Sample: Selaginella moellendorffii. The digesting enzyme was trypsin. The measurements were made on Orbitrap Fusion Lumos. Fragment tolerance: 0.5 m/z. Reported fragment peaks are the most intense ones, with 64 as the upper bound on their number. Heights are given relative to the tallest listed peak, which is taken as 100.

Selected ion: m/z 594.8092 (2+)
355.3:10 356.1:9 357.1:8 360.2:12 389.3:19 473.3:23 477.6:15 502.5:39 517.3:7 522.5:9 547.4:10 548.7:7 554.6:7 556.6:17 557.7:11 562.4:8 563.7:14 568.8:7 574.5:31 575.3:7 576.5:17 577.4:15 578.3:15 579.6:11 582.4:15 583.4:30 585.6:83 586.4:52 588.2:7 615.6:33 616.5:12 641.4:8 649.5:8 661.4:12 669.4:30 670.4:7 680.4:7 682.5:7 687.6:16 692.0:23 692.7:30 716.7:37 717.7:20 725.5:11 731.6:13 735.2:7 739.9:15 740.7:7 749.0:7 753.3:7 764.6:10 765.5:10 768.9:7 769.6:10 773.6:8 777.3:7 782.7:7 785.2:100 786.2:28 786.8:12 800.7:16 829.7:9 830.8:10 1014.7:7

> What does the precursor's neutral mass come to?
Mass (neutral) 1187.604 Da, computed as (m/z − 1.00728) × 2.

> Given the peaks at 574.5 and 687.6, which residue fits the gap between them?
Observed difference: 113.1. Matching residue: leucine or isoleucine (L/I). Residue mass: 113.1.

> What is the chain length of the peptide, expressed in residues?
Peptide length = 10 residues.

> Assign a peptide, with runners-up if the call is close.
DDELTIIDVR (prob. 99%)

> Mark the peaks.
y_3 389.3, y_4 502.5, y_5 615.6, y_6 716.7, y_7 829.7, b_3 360.2, b_4 473.3, b_5 574.5, b_6 687.6, b_7 800.7, b_9 1014.7, b_6-H2O 669.4, b_7-H2O 782.7, precursor-H2O^2+ 585.6, b_5 isotope 575.3, y_5 isotope 616.5, b_6-H2O isotope 670.4, y_6 isotope 717.7

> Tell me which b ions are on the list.
b3, b4, b5, b6, b7 and b9.